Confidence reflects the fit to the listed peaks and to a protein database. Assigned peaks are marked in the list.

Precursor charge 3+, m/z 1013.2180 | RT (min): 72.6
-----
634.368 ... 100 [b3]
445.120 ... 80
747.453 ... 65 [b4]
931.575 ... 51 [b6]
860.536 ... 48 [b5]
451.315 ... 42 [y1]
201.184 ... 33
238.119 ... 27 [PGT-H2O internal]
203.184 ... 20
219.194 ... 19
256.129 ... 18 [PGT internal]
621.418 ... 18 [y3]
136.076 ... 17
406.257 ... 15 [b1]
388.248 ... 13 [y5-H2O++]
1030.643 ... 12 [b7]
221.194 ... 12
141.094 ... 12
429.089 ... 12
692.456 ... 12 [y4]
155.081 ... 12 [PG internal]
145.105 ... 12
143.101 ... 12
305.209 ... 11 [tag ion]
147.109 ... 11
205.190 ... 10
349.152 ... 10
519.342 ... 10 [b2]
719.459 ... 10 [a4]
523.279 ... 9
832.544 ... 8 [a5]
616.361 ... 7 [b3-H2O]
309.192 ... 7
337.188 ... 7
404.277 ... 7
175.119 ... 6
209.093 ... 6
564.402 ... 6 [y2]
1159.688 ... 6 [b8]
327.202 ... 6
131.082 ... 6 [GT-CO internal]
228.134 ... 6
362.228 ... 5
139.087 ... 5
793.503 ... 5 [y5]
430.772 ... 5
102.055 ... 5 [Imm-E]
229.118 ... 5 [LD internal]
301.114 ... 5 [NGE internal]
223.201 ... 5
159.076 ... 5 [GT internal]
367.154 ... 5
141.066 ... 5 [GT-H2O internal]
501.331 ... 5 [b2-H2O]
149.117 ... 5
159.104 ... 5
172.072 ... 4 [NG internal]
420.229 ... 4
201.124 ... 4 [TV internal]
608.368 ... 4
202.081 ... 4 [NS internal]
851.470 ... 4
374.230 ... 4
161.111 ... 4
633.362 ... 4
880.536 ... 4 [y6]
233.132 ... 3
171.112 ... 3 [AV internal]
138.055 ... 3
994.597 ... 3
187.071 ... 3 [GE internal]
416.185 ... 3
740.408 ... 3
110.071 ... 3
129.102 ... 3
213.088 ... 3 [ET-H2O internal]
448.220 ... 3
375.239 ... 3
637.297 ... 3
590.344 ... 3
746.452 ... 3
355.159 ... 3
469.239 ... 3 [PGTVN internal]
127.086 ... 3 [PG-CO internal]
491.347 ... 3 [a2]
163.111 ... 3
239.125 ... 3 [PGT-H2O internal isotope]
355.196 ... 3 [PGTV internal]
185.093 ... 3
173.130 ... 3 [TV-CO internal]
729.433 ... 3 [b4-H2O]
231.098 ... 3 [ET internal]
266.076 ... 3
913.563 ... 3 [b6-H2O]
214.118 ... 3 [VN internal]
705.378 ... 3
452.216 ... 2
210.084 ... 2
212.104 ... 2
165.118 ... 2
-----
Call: (+304.21)-TLDLLAVEPGTVNGETENSTAGLK(+304.21) (99%)
Calculated mass: 3036.6440 Da
Bonds covered: 14 of 23
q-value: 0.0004

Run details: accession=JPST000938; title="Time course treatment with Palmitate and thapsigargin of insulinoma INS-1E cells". Taxonomy: Rattus rattus. Recorded for this sample: material: INS-1E insulinoma cells; strain: INS-1E. Protein digestion was performed with trypsin. MS instrument: LTQ Orbitrap Velos | fragmentation: HCD.